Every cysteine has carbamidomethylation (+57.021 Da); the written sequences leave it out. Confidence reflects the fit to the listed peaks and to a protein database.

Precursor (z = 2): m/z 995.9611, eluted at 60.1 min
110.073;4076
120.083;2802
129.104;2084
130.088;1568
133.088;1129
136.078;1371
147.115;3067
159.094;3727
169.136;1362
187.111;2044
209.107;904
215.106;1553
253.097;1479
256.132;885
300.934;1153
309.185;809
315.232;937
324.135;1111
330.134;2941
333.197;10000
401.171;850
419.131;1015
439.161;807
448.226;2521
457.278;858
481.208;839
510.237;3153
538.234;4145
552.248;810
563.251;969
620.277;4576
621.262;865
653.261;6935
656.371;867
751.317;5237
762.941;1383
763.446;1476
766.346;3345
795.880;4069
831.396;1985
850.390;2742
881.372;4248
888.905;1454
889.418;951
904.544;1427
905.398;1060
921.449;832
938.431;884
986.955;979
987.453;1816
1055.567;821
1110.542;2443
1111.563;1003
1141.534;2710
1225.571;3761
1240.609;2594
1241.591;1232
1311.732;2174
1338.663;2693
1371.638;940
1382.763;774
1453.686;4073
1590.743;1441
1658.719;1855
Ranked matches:
#1 DVDAHDIDIFVMGDDWK: 0.99
Modifications: none | Chemical formula: C88H127N21O30S | Intensity explained: 82% | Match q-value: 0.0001 | Species: Brochothrix thermosphacta | Measured neutral mass: 1989.908 Da | Residues whose order the peaks leave open: D1-V2, I9-F10
Ions assigned: 110.073 immonium H, 120.083 immonium F, 129.104 y1-H2O, 130.088 y1-NH3, 147.115 y1, 159.094 immonium W, 187.111 a2, 209.107 internal-AH, 215.106 b2, 253.097 internal-HD, 324.135 internal-DAH, 330.134 b3, 333.197 y2, 401.171 b4, 419.131 internal-MGDD, 439.161 internal-DAHD, 448.226 y3, 481.208 internal-HDID, 510.237 a5, 538.234 b5, 563.251 y4, 620.277 y5, 653.261 b6, 751.317 y6, 766.346 b7, 795.880 y13++, 831.396 y14++, 850.390 y7, 881.372 b8, 888.905 y15++, 986.955 p-H2O++, 987.453 p-NH3++, 1110.542 y9, 1141.534 b10, 1225.571 y10, 1240.609 b11, 1338.663 y11, 1371.638 b12, 1453.686 y12, 1590.743 y13, 1658.719 b15

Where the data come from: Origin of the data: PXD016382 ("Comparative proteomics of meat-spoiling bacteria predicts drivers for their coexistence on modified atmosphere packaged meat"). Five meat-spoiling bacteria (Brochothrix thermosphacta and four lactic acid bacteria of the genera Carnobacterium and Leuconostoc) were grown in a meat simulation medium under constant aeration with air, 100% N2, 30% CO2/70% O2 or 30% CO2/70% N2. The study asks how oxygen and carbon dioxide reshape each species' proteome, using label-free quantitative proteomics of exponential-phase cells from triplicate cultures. Sample details: material: bacterial cells; medium: meat simulation medium; time: exponential growth phase. The protein sample was treated with trypsin for digestion. Instrument: Q Exactive HF-X (fragmentation by HCD).